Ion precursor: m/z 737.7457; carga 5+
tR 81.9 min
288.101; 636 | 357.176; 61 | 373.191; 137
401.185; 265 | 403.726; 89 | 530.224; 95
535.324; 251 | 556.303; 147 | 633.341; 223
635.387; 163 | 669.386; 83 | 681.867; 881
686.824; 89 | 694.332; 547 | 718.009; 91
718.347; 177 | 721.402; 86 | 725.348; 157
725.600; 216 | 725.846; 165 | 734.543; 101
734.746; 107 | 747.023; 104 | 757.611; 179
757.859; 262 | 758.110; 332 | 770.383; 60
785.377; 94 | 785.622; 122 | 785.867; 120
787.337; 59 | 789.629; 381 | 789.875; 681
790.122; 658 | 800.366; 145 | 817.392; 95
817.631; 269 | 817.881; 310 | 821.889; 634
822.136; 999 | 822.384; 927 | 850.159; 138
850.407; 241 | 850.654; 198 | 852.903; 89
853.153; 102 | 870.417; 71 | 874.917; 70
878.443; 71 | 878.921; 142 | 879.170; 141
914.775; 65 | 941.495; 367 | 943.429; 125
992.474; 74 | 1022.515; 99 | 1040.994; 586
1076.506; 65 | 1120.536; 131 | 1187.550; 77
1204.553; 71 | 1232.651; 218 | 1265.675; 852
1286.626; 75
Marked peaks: {"556.303": "y4", "669.386": "y5", "403.726": "y6++", "992.474": "y16++", "1040.994": "y17++", "694.332": "y17+++", "1076.506": "y18++", "718.009": "y18+++", "747.023": "y19+++", "800.366": "y20+++", "288.101": "b2", "401.185": "b3", "530.224": "b4", "787.337": "b6", "943.429": "b7", "1187.550": "b9", "1286.626": "b10", "373.191": "a3", "357.176": "int. NLE", "718.347": "y18+++ 13C"}
Top hit: (ac)-MNLEQERPFVC(cam)SAPGC(cam)SQRFPTEDHLMIHR
Reliability: 90%
Modified residues: acetylation on the N-terminus, carbamidomethylation on C11 and carbamidomethylation on C16; Theoretical neutral mass: 3683.6854 Da; Error: +1.8 ppm; Cleavages seen: 14 of 29; Taxon: Homo sapiens; Precursor neutral mass: 3683.692 Da; Stretches of unproven order: M1-N2, Q5-E6, P8-F9, G15-D24, M27-R30
Probably mixed in: LPPGGIPGIDLSDPK (2+), giving b6 535.324, y9 941.495, b13 1232.651, y13 1265.675

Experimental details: Taxonomy: Homo sapiens. Recorded for this sample: strain: U2OS; treatment: hydroxyurea; time: 2 h; extract: His10-SUMO-2 conjugate purification (denaturing). Proteins were cut into peptides with trypsin. The method of fragmentation was HCD.